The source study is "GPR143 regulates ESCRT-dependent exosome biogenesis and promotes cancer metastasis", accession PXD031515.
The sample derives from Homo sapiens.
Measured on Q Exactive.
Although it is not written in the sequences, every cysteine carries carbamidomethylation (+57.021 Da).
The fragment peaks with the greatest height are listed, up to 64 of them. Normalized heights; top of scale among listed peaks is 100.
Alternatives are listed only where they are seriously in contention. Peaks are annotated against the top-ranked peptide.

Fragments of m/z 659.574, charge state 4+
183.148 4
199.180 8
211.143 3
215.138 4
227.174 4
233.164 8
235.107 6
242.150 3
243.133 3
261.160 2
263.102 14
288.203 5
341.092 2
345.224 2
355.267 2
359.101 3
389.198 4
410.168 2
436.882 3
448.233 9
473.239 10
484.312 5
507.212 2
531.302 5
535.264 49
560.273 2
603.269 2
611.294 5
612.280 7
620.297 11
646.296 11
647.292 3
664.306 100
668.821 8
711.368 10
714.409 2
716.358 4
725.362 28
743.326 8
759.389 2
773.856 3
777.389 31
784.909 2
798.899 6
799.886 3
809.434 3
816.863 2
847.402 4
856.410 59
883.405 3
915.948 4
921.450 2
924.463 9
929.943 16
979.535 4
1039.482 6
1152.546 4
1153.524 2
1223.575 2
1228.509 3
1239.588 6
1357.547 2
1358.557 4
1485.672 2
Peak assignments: 288.203 is y2 +LR, 448.233 is y3 +C, 535.264 is y4 +S, 664.306 is y5 +E, 777.389 is y6 +I, 389.198 is y6(2+), 924.463 is y7 +F, 1039.482 is y8 +D, 227.174 is b2 +LL, 355.267 is b3 +K, 484.312 is b4 +E, 714.409 is b6 +TE, 1152.546 is b10, 1239.588 is b11 +S, 620.297 is b11(2+), 668.821 is b12(2+) +P, 725.362 is b13(2+) +L, 798.899 is b14(2+) +F, 856.410 is b15(2+) +D, 929.943 is b16(2+) +F, 646.296 is y5-18, 759.389 is y6-18, 611.294 is b11-18(2+), 716.358 is b13-18(2+), 847.402 is b15-18(2+), 199.180 is a2, 183.148 is PL-28 internal, 211.143 is PL internal, 215.138 is IE-28 internal, 233.164 is LF-28 internal, 235.107 is FD-28 internal, 243.133 is IE internal, 261.160 is LF internal, 263.102 is FD internal, 410.168 is FDF internal, 473.239 is PLFD internal, 647.292 is y5-18 M+1
Best candidate: LLKETEDGHESPLFDFIESCLR
Match probability: 0.99
Close rivals: n/a
Explained intensity: 83%; Protein match: Coatomer subunit gamma-2 (COPG2, Q9UBF2); Protein positions: 239-260; Protein's organism: Homo sapiens; Precursor neutral mass: 2634.267 Da; Residues the ladder does not order: T5-E6, D7-E10, L21-R22